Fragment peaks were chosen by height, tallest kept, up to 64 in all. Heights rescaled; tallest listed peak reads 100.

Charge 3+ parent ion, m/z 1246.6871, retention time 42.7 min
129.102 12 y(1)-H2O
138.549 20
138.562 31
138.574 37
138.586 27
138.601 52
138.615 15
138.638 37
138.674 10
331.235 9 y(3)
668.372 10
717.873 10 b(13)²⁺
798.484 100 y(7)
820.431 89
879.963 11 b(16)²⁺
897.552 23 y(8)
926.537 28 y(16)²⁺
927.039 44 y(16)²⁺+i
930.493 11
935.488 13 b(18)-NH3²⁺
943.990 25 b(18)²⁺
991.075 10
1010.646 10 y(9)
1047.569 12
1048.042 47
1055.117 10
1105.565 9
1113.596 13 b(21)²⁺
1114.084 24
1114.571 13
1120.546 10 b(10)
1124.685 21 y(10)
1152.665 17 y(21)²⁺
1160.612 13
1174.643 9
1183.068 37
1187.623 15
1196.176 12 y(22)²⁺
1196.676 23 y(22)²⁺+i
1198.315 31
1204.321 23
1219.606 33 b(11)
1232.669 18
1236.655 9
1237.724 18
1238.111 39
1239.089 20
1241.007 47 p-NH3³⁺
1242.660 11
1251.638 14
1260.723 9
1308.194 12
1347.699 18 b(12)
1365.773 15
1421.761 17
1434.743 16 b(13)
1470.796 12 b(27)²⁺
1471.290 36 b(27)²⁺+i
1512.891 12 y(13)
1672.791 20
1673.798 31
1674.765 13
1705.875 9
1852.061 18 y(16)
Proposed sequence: AFGMEVLRESVKSPVQGAPLEFQLNLVPVRDALK
Reliability: 90%
Other candidates: -
Intensity explained: 40%
Cleavages seen: 12 of 33
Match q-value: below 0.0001
Observed mass: 3737.039 Da

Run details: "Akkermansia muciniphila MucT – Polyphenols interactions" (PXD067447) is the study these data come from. Sample species: Akkermansia muciniphila ATCC BAA-835. Sample conditions: strain: MucT (ATCC BAA-835); material: cells; medium: basal medium; treatment: vehicle control; time: 12 h. Enzyme used for proteolysis: trypsin. Instrument: Orbitrap Exploris 480; fragmentation: HCD.